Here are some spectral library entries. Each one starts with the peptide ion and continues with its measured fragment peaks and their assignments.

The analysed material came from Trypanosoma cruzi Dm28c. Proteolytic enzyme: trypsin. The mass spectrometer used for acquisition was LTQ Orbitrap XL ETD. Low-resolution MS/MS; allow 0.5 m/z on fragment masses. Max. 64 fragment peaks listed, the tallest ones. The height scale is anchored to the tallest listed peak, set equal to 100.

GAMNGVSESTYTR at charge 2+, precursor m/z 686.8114
843.4, Intensität 100 [y7]
533.2, Intensität 82
532.2, Intensität 61
642.3, Intensität 46
627.3, Intensität 44 [y5]
600.2, Intensität 40
651.3, Intensität 39
658.3, Intensität 37 [y12 2+]
599.0, Intensität 34
659.2, Intensität 30
513.3, Intensität 28
641.3, Intensität 28
622.8, Intensität 26 [y11 2+]
567.2, Intensität 25
534.2, Intensität 25
543.8, Intensität 24
844.4, Intensität 24 [y7 iso1]
514.2, Intensität 23
540.3, Intensität 22 [y4]
530.3, Intensität 22 [b6]
550.4, Intensität 21
640.3, Intensität 20
605.5, Intensität 20
756.5, Intensität 19 [y6]
999.5, Intensität 19 [y9]
609.4, Intensität 19
624.2, Intensität 18
515.3, Intensität 17
595.6, Intensität 17
564.9, Intensität 17
439.3, Intensität 17 [y3]
553.3, Intensität 16
512.3, Intensität 16 [b6-H2O]
485.1, Intensität 16
475.4, Intensität 16
490.2, Intensität 15
456.2, Intensität 15
612.3, Intensität 15
626.2, Intensität 15
476.3, Intensität 15
603.8, Intensität 14
614.5, Intensität 14
426.9, Intensität 14
551.2, Intensität 14
509.1, Intensität 14
566.0, Intensität 14
643.3, Intensität 14
382.2, Intensität 14
535.2, Intensität 14
657.5, Intensität 14
381.3, Intensität 14
354.1, Intensität 13
525.4, Intensität 13
639.3, Intensität 13
392.4, Intensität 13
531.3, Intensität 13
629.4, Intensität 13
492.6, Intensität 13
311.2, Intensität 13
583.2, Intensität 13
495.2, Intensität 13
644.4, Intensität 12
557.4, Intensität 12 [y10 2+]
613.6, Intensität 12
Certainty: 99%

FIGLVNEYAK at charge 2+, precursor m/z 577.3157
893.5, Intensität 100 [y8]
723.4, Intensität 39 [y6]
894.5, Intensität 36 [y8 iso1]
233.1, Intensität 27 [a2]
624.3, Intensität 18 [y5]
261.1, Intensität 16 [b2]
423.2, Intensität 13
403.3, Intensität 12 [a4]
318.2, Intensität 10 [b3]
724.4, Intensität 9 [y6 iso1]
469.7, Intensität 9
441.2, Intensität 9
531.2, Intensität 9
530.3, Intensität 8 [b5]
431.3, Intensität 8 [b4]
262.1, Intensität 7
503.7, Intensität 6
532.2, Intensität 5
500.5, Intensität 5
470.4, Intensität 5
542.3, Intensität 5
836.6, Intensität 4 [y7]
502.4, Intensität 4 [a5]
549.2, Intensität 4
533.3, Intensität 4
541.2, Intensität 4
501.3, Intensität 4
508.7, Intensität 4
543.7, Intensität 4
424.2, Intensität 4
491.4, Intensität 4
417.3, Intensität 4
425.2, Intensität 3
550.2, Intensität 3
391.1, Intensität 3
490.1, Intensität 3
548.3, Intensität 3
625.4, Intensität 3 [y5 iso1]
504.7, Intensität 3
756.7, Intensität 3
443.2, Intensität 3
529.4, Intensität 3
457.3, Intensität 3
475.3, Intensität 3
381.3, Intensität 3 [y3]
510.2, Intensität 3 [y4]
513.4, Intensität 3
234.2, Intensität 3
396.2, Intensität 3
547.3, Intensität 2
524.4, Intensität 2
1007.6, Intensität 2 [b9]
509.4, Intensität 2
692.6, Intensität 2
479.3, Intensität 2
474.3, Intensität 2
395.1, Intensität 2
461.2, Intensität 2
404.2, Intensität 2
442.1, Intensität 2
289.1, Intensität 2
422.2, Intensität 2
458.2, Intensität 2
432.2, Intensität 2 [b4 iso1]
Certainty: 99%

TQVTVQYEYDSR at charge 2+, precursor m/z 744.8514
960.4, Intensität 100 [y7]
591.3, Intensität 66
1160.5, Intensität 60 [y9]
590.2, Intensität 60
832.5, Intensität 55 [y6]
669.3, Intensität 53 [y5]
511.4, Intensität 45 [b5-H2O]
961.5, Intensität 44 [y7 iso1]
1259.7, Intensität 41 [y10]
716.2, Intensität 39
1059.5, Intensität 38 [y8]
1161.5, Intensität 32 [y9 iso1]
709.3, Intensität 32
667.4, Intensität 30
657.3, Intensität 28 [b6]
412.3, Intensität 27 [b4-H2O]
609.3, Intensität 26
624.4, Intensität 25
833.4, Intensität 25 [y6 iso1]
658.2, Intensität 24
329.2, Intensität 24 [b3]
697.7, Intensität 23
700.1, Intensität 23
540.3, Intensität 23 [y4]
625.2, Intensität 22
701.3, Intensität 20
494.3, Intensität 20
592.4, Intensität 20
593.4, Intensität 20
610.3, Intensität 20
710.5, Intensität 19
529.5, Intensität 19
699.3, Intensität 17
931.7, Intensität 17
631.2, Intensität 16
682.5, Intensität 16
942.5, Intensität 16
512.5, Intensität 16 [b5-H2O iso1]
230.1, Intensität 16 [b2]
1260.7, Intensität 15 [y10 iso1]
712.5, Intensität 15
698.6, Intensität 15
655.3, Intensität 15
713.4, Intensität 15
703.8, Intensität 15
943.5, Intensität 15
407.1, Intensität 15
531.1, Intensität 14
563.3, Intensität 14
630.2, Intensität 14
668.6, Intensität 14
584.5, Intensität 14
504.1, Intensität 14
640.2, Intensität 13
572.3, Intensität 13
601.9, Intensität 13
430.2, Intensität 12 [b4]
547.3, Intensität 12
485.4, Intensität 12
900.6, Intensität 12
670.3, Intensität 12 [y5 iso1]
696.0, Intensität 12
695.1, Intensität 11
677.7, Intensität 11
Certainty: 99%

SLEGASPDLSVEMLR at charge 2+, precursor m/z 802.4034
1059.6, Intensität 100 [y9]
649.3, Intensität 50
1146.7, Intensität 50 [y10]
1060.6, Intensität 39 [y9 iso1]
702.5, Intensität 33 [y13 2+]
648.3, Intensität 32
703.5, Intensität 32
757.3, Intensität 30 [b8]
766.9, Intensität 27
650.3, Intensität 27
726.9, Intensität 24
647.3, Intensität 21 [y5]
684.0, Intensität 20
771.7, Intensität 20
770.8, Intensität 19
737.5, Intensität 19
700.8, Intensität 19
673.4, Intensität 18
527.4, Intensität 18 [b6-H2O]
682.2, Intensität 18
728.4, Intensität 18
1147.7, Intensität 18 [y10 iso1]
693.7, Intensität 17
692.9, Intensität 17
636.5, Intensität 17
509.5, Intensität 17
1111.7, Intensität 17
758.2, Intensität 17 [b8 iso1]
665.4, Intensität 17
1089.9, Intensität 16
756.3, Intensität 16
599.2, Intensität 15
522.4, Intensität 15
711.0, Intensität 15
768.2, Intensität 15
623.0, Intensität 15
739.7, Intensität 15
440.2, Intensität 15 [b5-H2O]
638.3, Intensität 15
888.3, Intensität 15
622.4, Intensität 15
732.4, Intensität 14
835.9, Intensität 14
620.2, Intensität 14
969.8, Intensität 14
578.2, Intensität 14
1073.5, Intensität 14
565.3, Intensität 14
1032.5, Intensität 14
630.3, Intensität 14 [y5-NH3]
631.3, Intensität 14
666.4, Intensität 14
981.7, Intensität 14
591.0, Intensität 13
548.4, Intensität 13 [y4]
699.4, Intensität 13
741.5, Intensität 13
743.5, Intensität 13
769.6, Intensität 13
984.9, Intensität 13
545.4, Intensität 13 [b6]
775.3, Intensität 12
1000.1, Intensität 12
1088.4, Intensität 12
Certainty: 99%

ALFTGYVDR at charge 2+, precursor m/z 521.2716
828.4, Intensität 100
682.1, Intensität 69
429.4, Intensität 63 [y7 2+]
715.3, Intensität 54
415.0, Intensität 52
420.4, Intensität 50
857.4, Intensität 48 [y7]
187.1, Intensität 42
829.4, Intensität 40
367.1, Intensität 39
368.1, Intensität 37
476.2, Intensität 37
609.4, Intensität 34 [y5]
487.2, Intensität 31
710.3, Intensität 31 [y6]
415.8, Intensität 30
477.2, Intensität 29
215.1, Intensität 27
445.3, Intensität 26
600.3, Intensität 25
444.3, Intensität 24
433.2, Intensität 24 [b4]
610.3, Intensität 23
435.2, Intensität 22
632.5, Intensität 20
858.4, Intensität 20 [y7 iso1]
493.2, Intensität 20
401.1, Intensität 20
486.2, Intensität 20
629.4, Intensität 19
370.2, Intensität 19
443.3, Intensität 19
185.0, Intensität 18 [b2]
478.2, Intensität 18
488.2, Intensität 18
418.2, Intensität 17
494.4, Intensität 17
711.4, Intensität 17 [y6 iso1]
386.1, Intensität 17
385.1, Intensität 16
458.3, Intensität 16
471.6, Intensität 16
716.4, Intensität 15
332.1, Intensität 15 [b3]
446.1, Intensität 15
402.2, Intensität 15
344.1, Intensität 15
439.0, Intensität 14
492.2, Intensität 14
387.1, Intensität 14
389.3, Intensität 14 [y3]
434.2, Intensität 14
350.2, Intensität 13
388.2, Intensität 13
475.1, Intensität 13
457.2, Intensität 13
421.2, Intensität 13
683.0, Intensität 12
369.1, Intensität 12
428.3, Intensität 12
462.2, Intensität 12
490.4, Intensität 11 [b5]
349.1, Intensität 11
451.2, Intensität 11
Certainty: 99%